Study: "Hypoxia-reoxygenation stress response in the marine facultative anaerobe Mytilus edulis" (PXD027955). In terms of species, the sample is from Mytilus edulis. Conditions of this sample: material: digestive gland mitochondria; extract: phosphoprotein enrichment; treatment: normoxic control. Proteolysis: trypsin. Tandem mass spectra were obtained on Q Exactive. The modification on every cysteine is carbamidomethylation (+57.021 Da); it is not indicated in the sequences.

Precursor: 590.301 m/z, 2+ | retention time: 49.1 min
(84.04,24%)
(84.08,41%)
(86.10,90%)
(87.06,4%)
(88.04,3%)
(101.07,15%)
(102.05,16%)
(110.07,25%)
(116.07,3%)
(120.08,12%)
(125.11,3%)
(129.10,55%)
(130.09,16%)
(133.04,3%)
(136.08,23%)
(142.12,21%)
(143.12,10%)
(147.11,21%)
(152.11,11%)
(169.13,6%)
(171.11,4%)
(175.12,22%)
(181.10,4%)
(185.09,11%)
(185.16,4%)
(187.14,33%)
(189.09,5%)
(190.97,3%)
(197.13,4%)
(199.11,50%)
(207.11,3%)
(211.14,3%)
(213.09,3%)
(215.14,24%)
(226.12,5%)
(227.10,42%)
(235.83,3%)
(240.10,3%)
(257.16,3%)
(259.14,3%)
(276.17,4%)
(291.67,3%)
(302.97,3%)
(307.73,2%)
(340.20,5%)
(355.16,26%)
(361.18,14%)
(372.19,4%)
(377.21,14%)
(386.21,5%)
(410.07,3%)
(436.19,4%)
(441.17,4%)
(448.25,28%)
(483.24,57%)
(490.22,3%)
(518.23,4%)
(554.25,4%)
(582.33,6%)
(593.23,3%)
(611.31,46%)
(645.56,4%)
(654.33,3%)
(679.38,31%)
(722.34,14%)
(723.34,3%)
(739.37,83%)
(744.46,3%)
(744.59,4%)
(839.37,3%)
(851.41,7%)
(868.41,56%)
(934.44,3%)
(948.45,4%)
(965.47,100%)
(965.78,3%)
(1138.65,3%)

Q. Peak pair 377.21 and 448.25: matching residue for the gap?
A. The residue matching the gap of 71.04 is alanine (A), residue mass 71.04.

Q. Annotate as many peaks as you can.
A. y1 (175.12) | y2 (276.17) | y3 (377.21) | y4 (448.25) | y5 (611.31) | y6 (739.37) | y7 (868.41) | y8 (965.47) | y8++ (483.24) | b2 (215.14) | y2-NH3 (259.14) | y6-NH3 (722.34) | y6-H2O++ (361.18) | b2-H2O (197.13) | a2 (187.14) | internal-TP-CO (171.11) | internal-TP-H2O (181.10) | internal-TP (199.11) | internal-PE (227.10) | internal-PEQ (355.16) | internal-PEQY (518.23) | imm E-H2O (84.04) | imm L/I (86.10) | imm Q (101.07) | imm E (102.05) | imm Y (136.08)

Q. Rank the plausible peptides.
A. LTPEQYATTR
Confidence in the match: 0.99
Could also be: n/a

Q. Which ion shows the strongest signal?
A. The annotation at m/z 965.47 is y8, which stands for the last 8 residues (PEQYATTR), charge 1+.

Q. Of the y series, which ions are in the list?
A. y1, y2, y3, y4, y5, y6, y7 and y8.

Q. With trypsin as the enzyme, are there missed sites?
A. Missed cleavages: none.

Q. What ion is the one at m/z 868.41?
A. The annotation at m/z 868.41 is y7, which stands for the last 7 residues (EQYATTR), charge 1+.